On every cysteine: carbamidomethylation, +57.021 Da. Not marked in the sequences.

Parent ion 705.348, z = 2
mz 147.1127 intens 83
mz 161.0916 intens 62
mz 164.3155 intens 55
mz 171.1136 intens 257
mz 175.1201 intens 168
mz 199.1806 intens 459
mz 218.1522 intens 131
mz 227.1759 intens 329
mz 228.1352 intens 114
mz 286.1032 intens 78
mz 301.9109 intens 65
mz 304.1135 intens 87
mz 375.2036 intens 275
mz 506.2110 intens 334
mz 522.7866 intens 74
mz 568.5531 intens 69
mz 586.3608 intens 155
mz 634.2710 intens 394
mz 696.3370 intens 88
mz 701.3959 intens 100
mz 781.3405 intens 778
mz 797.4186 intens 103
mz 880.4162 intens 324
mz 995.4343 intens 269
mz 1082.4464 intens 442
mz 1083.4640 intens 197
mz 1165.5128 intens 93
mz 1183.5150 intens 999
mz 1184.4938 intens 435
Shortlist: {"ILTSDVFQGCNR": "99%"}
Mods: only the fixed ones; Formula: C59H96N18O20S; Bond coverage: 7 of 11; Protein: von Willebrand factor (Vwf, Q8CIZ8); Residues: 1062-1073; Precursor neutral mass: 1408.681 Da; Residues whose order the peaks leave open: T3-S4, G9-N11
Matched peaks:
mz 147.1127 intens 83 n/a
mz 161.0916 intens 62 n/a
mz 164.3155 intens 55 n/a
mz 171.1136 intens 257 n/a
mz 175.1201 intens 168 y1+
mz 199.1806 intens 459 a2+
mz 218.1522 intens 131 n/a
mz 227.1759 intens 329 b2+
mz 228.1352 intens 114 n/a
mz 286.1032 intens 78 int TSD-H2O
mz 301.9109 intens 65 n/a
mz 304.1135 intens 87 int TSD
mz 375.2036 intens 275 int VFQ
mz 506.2110 intens 334 y4+
mz 522.7866 intens 74 n/a
mz 568.5531 intens 69 n/a
mz 586.3608 intens 155 n/a
mz 634.2710 intens 394 y5+
mz 696.3370 intens 88 p-H2O++
mz 701.3959 intens 100 n/a
mz 781.3405 intens 778 y6+
mz 797.4186 intens 103 n/a
mz 880.4162 intens 324 y7+
mz 995.4343 intens 269 y8+
mz 1082.4464 intens 442 n/a
mz 1083.4640 intens 197 n/a
mz 1165.5128 intens 93 y10-H2O+
mz 1183.5150 intens 999 y10+
mz 1184.4938 intens 435 n/a

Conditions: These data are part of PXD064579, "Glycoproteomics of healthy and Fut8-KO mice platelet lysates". The sample was obtained from Mus musculus. Experimental condition: material: platelet lysate; extract: HILIC glycopeptide enrichment of tryptic peptides. The sample was digested using trypsin. Setup: Orbitrap Exploris 480, HCD.